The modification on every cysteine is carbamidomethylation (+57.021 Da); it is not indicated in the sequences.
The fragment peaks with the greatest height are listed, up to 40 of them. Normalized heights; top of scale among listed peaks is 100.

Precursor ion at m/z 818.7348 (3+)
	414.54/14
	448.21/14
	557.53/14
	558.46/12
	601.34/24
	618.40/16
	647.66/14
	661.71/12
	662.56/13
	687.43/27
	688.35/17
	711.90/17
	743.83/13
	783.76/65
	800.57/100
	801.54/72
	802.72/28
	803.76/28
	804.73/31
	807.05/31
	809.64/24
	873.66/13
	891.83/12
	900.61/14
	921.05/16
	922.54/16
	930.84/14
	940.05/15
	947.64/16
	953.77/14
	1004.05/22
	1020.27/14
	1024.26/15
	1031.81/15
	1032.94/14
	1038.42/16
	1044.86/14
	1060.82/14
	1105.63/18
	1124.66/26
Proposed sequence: no peptide assigned
Precursor neutral mass: 2453.183 Da

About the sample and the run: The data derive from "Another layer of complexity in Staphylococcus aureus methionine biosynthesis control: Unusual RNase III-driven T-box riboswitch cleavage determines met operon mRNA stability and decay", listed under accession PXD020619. The sample is from Staphylococcus aureus subsp. aureus str. Newman. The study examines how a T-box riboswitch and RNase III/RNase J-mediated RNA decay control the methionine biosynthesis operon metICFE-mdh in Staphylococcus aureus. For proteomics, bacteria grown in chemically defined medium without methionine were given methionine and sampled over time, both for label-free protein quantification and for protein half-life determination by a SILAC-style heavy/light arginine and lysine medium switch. Glass-bead lysis, TCEP reduction, iodoacetamide alkylation, tryptic in-solution digest, C18 ZipTip desalting; nanoLC (20 cm C18, 180 min acetonitrile gradient) on Orbitrap Elite/Velos Pro, full scan at 60,000 resolution, top-20 CID MS/MS in ion trap. Conditions of this sample: strain: Newman; material: cells; medium: chemically defined medium without methionine; treatment: methionine addition after methionine deprivation; dose: 10 mM methionine. Proteins were cut into peptides with trypsin. Fragment tolerance: 0.5 m/z.